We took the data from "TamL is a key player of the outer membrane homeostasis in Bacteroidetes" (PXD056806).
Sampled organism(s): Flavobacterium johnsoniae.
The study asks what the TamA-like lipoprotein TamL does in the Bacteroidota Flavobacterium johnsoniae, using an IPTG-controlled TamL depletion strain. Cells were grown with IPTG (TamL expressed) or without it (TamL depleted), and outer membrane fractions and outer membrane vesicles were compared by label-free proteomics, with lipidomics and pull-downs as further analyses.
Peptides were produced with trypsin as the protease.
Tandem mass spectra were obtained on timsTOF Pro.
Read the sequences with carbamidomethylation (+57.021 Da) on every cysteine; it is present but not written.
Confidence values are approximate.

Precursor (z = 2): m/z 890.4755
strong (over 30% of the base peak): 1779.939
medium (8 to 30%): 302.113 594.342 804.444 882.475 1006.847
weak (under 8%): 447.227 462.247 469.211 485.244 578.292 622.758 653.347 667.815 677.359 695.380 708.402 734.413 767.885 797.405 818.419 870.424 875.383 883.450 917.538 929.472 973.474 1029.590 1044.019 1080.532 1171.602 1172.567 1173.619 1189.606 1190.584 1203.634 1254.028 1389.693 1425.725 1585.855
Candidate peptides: {"YKVGEQASLPFLNWK": "probable"}
Calculated monoisotopic mass: 1778.9356 Da
Intensity explained: 4%
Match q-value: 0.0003
Peak assignments: 447.23 y3, 1389.69 y12, 1203.63 y10